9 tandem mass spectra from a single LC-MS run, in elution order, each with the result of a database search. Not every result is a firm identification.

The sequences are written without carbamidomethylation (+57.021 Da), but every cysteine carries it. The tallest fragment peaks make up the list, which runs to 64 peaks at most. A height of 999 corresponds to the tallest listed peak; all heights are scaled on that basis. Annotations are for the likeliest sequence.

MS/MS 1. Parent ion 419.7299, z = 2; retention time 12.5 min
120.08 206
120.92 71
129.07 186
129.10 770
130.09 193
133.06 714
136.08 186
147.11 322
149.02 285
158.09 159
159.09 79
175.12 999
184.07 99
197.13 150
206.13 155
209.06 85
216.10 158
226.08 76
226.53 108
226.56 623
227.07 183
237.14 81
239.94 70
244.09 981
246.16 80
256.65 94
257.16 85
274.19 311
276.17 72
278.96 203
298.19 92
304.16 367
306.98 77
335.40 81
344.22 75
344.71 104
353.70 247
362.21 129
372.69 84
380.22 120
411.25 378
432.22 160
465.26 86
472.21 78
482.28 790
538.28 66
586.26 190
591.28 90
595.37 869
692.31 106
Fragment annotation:
| m/z | ion |
|---|---|
| 175.12 | y1+ +R |
| 274.19 | y2+ +V |
| 411.25 | y3+ +H |
| 482.28 | y4+ +A |
| 595.37 | y5+ +L |
| 298.19 | y5++ |
| 244.09 | b2+ +DQ |
| 158.09 | y1-NH3+ |
| 257.16 | y2-NH3+ |
| 465.26 | y4-NH3+ |
| 353.70 | y6-NH3++ |
| 226.08 | b2-H2O+ |
| 227.07 | b2-NH3+ |
| 216.10 | a2+ |
| 237.14 | int HV |
Leading candidate: DQLAHVR
Probability correct: 99%
Not ruled out: none
Mods: none
Elemental formula: C35H59N13O11
Precursor neutral mass: 837.445 Da
Residues the ladder does not order: D1-Q2

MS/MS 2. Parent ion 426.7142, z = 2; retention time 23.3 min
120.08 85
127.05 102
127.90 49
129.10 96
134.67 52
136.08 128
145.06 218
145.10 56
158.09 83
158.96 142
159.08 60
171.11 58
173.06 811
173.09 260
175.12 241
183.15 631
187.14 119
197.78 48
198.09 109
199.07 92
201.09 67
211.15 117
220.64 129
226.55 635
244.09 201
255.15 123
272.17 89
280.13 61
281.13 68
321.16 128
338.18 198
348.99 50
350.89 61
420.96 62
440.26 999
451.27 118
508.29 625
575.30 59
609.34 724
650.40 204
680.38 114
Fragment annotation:
| m/z | ion |
|---|---|
| 175.12 | y1+ +R |
| 338.18 | y2+ +Y |
| 451.27 | y3+ +L |
| 508.29 | y4+ +G |
| 609.34 | y5+ +T |
| 680.38 | y6+ +A |
| 173.06 | b2+ +DG |
| 244.09 | b3+ +A |
| 158.09 | y1-NH3+ |
| 321.16 | y2-NH3+ |
| 145.06 | a2+ |
| 145.10 | int AT-CO |
| 159.08 | int TG |
| 171.11 | int GL |
| 173.09 | int AT |
| 136.08 | Y immonium |
Leading candidate: DGATGLYR
Probability correct: 99%
Not ruled out: none
Mods: none
Elemental formula: C36H57N11O13
Precursor neutral mass: 851.414 Da
Residues the ladder does not order: D1-G2

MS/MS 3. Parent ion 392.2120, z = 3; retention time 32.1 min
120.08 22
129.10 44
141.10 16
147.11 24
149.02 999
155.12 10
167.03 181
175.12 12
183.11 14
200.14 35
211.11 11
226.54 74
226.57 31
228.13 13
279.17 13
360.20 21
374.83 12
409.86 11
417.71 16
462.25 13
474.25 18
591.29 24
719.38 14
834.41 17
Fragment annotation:
| m/z | ion |
|---|---|
| 175.12 | y1+ +R |
| 462.25 | y3+ +TW |
| 591.29 | y4+ +E |
| 719.38 | y5+ +K |
| 360.20 | y5++ |
| 834.41 | y6+ +D |
| 417.71 | y6++ |
| 474.25 | y7++ +I |
| 228.13 | b2+ +NI |
| 211.11 | b2-NH3+ |
| 200.14 | a2+ |
Leading candidate: NIIDKETWR
Probability correct: 90%
Not ruled out: none
Mods: none
Elemental formula: C52H83N15O16
Precursor neutral mass: 1173.614 Da
Residues the ladder does not order: N1-I2, T7-W8

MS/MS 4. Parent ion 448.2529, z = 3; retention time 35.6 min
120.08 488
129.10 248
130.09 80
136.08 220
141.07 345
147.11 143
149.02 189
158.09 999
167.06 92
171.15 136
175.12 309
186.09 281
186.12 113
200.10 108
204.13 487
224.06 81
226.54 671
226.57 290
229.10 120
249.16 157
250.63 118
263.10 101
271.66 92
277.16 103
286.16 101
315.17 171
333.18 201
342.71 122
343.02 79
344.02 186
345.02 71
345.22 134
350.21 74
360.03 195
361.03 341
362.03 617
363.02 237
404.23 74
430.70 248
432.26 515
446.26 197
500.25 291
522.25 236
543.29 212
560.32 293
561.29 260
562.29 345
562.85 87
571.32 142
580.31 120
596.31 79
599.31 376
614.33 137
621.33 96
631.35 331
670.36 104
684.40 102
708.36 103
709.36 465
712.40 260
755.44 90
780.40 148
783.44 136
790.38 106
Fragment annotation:
| m/z | ion |
|---|---|
| 175.12 | y1+ +R |
| 345.22 | y3+ +GI |
| 432.26 | y4+ +S |
| 560.32 | y5+ +Q |
| 631.35 | y6+ +A |
| 500.25 | b4+ |
| 250.63 | b4++ |
| 599.31 | b5+ +V |
| 712.40 | b6+ +L |
| 783.44 | b7+ +A |
| 158.09 | y1-NH3+ |
| 543.29 | y5-NH3+ |
| 271.66 | y5-H2O++ |
| 614.33 | y6-NH3+ |
| 571.32 | a5+ |
| 684.40 | a6+ |
| 755.44 | a7+ |
Leading candidate: IDRDVLAQSGIR
Probability correct: 99%
Not ruled out: none
Mods: none
Elemental formula: C56H99N19O19
Precursor neutral mass: 1341.737 Da
Residues the ladder does not order: I1-D4, G10-I11
Likely co-fragmented peptide: NAFDLEGK, charge 2, m/z 447.22; its peaks: y1+ 147.11, b2+ 186.09, y2+ 204.13, y3+ 333.18, y4+ 446.26, y5+ 561.29, y6+ 708.36

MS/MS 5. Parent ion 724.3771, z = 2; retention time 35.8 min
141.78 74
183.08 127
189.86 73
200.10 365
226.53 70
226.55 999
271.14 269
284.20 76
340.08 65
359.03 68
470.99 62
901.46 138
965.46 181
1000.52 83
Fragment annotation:
| m/z | ion |
|---|---|
| 965.46 | y8+ |
| 200.10 | b2+ +AQ |
| 271.14 | b3+ +A |
| 901.46 | y8-CH4SO+ |
| 1000.52 | y9-CH4SO+ |
| 183.08 | b2-NH3+ |
| 284.20 | int ALV |
Leading candidate: AQALVAQM[+15.9949]TLEEK
Probability correct: 75%
Not ruled out: AQALVAQM[+15.9949]TIEEK (15%)
Mass alone cannot separate the I and L versions.
Precursor neutral mass: 1446.740 Da

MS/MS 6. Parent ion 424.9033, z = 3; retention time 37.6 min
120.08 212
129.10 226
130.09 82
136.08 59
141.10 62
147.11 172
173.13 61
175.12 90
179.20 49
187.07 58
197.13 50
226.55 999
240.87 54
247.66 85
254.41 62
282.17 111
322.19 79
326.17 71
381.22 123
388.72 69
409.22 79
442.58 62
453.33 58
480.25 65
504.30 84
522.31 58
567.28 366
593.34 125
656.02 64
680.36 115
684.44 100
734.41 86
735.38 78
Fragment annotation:
| m/z | ion |
|---|---|
| 147.11 | y1+ +K |
| 381.22 | y3+ +SF |
| 567.28 | y5+ +GE |
| 680.36 | y6+ +L |
| 322.19 | b3+ +IAH |
| 409.22 | b4+ +S |
| 522.31 | b5+ +I |
| 593.34 | b6+ +A |
| 129.10 | y1-H2O+ |
| 130.09 | y1-NH3+ |
| 504.30 | b5-H2O+ |
| 120.08 | F immonium |
Leading candidate: IAHSIALGESFK
Probability correct: 99%
Not ruled out: none
Mods: none
Elemental formula: C58H93N15O17
Precursor neutral mass: 1271.688 Da
Residues the ladder does not order: I1-H3, G8-E9, S10-F11

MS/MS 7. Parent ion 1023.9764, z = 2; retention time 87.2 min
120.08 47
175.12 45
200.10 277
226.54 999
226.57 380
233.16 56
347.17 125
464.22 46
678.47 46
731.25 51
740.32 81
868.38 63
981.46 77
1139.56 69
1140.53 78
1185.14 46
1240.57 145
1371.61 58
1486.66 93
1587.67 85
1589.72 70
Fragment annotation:
| m/z | ion |
|---|---|
| 175.12 | y1+ +R |
| 740.32 | y6+ |
| 868.38 | y7+ +Q |
| 981.46 | y8+ +I |
| 1240.57 | y11+ +TSA |
| 1371.61 | y12+ +M |
| 1486.66 | y13+ +D |
| 1587.67 | y14+ +T |
| 200.10 | b2+ +AQ |
| 347.17 | b3+ +F |
| 120.08 | F immonium |
Leading candidate: AQFLTDMTSAIQSAEYDR
Probability correct: 99%
Not ruled out: none
Mods: none
Elemental formula: C87H135N23O32S
Precursor neutral mass: 2045.938 Da
Residues the ladder does not order: A1-Q2, T8-A10, S13-D17

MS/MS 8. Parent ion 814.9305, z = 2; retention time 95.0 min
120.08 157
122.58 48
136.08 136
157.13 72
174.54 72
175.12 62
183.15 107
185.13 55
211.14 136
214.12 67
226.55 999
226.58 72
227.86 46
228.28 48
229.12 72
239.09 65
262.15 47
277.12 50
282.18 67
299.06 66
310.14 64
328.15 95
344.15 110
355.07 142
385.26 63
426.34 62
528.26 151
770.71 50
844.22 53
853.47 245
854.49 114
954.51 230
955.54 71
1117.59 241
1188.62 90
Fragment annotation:
| m/z | ion |
|---|---|
| 175.12 | y1+ +R |
| 385.26 | y3+ +IP |
| 853.47 | y7+ |
| 954.51 | y8+ +T |
| 1117.59 | y9+ +Y |
| 1188.62 | y10+ +A |
| 328.15 | b3+ +[+42.0106]-STP |
| 310.14 | b3-H2O+ |
| 282.18 | int PLA |
| 136.08 | Y immonium |
Leading candidate: [+42.0106]-STPLAYTPIEEIPR
Probability correct: 99%
Not ruled out: none
Mods: acetylation on the N-terminus
Elemental formula: C74H117N17O24
Precursor neutral mass: 1627.846 Da
Residues the ladder does not order: S1-P3, P8-E11, I12-P13

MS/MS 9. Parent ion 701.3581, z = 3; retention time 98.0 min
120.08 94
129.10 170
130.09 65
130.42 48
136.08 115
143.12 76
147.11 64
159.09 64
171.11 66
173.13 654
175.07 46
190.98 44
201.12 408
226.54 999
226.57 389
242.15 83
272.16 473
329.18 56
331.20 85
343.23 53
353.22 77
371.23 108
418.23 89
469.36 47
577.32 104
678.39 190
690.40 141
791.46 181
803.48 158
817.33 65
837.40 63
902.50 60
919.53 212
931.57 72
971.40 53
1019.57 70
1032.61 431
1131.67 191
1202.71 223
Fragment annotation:
| m/z | ion |
|---|---|
| 147.11 | y1+ +K |
| 577.32 | y5+ |
| 690.40 | y6+ +I |
| 803.48 | y7+ +L |
| 1131.67 | y10+ +LSQ |
| 817.33 | b6+ |
| 971.40 | b8+ +PG |
| 129.10 | y1-H2O+ |
| 130.09 | y1-NH3+ |
| 343.23 | y3-H2O+ |
| 159.09 | W immonium |
Leading candidate: WLDQCNPGLSQLISETLK
Probability correct: 90%
Not ruled out: none
Mods: only the fixed ones
Elemental formula: C92H148N24O30S
Precursor neutral mass: 2101.052 Da
Residues the ladder does not order: W1-N6, P7-G8, L9-Q11, S14-L17
Likely co-fragmented peptide: SIAVLQLFLSSPK, charge 2, m/z 701.92; its peaks: b2+ 201.12, b3+ 272.16, y3+ 331.20, b4+ 371.23, y4+ 418.23, y6+ 678.39, y8+ 919.53, y9+ 1032.61, y11+ 1202.71

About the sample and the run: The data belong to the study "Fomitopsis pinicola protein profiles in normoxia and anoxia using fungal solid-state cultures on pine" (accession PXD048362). The biological material was derived from Fomitopsis pinicola. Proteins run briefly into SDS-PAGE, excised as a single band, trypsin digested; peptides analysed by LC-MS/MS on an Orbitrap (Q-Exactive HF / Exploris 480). Protease used: trypsin. The data come from Orbitrap Exploris 480.